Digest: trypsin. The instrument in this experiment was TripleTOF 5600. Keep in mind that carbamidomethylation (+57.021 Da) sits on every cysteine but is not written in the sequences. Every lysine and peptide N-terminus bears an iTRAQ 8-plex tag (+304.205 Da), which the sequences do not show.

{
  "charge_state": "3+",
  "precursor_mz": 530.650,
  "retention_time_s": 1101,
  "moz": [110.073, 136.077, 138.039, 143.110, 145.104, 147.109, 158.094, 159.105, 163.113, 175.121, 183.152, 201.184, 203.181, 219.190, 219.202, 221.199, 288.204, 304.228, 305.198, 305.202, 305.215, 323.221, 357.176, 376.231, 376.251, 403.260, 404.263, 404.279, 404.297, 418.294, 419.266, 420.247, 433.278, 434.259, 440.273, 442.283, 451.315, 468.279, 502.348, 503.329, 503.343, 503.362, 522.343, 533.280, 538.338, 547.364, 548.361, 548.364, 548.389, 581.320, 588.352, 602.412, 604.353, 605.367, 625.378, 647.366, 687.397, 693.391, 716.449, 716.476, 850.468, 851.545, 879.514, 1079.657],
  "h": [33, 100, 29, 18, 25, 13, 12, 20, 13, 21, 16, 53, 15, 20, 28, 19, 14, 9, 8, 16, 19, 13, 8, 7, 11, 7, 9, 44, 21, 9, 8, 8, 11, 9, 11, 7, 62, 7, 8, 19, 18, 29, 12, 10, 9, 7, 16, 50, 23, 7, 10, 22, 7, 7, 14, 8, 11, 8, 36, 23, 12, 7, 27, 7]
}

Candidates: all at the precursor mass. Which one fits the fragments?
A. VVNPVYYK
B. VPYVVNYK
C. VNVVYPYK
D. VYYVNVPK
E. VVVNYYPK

The answer is E, VVVNYYPK. Count of matched b and y ions: 3 for A, 2 for B, 4 for C, 3 for D and 7 for E.

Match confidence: confident, 99%
Ion assignments: {"136.077": "imm(Y)", "451.315": "y1", "548.364": "y2", "404.279": "b1", "716.449": "b4", "879.514": "b5", "602.412": "b3", "503.343": "b2"}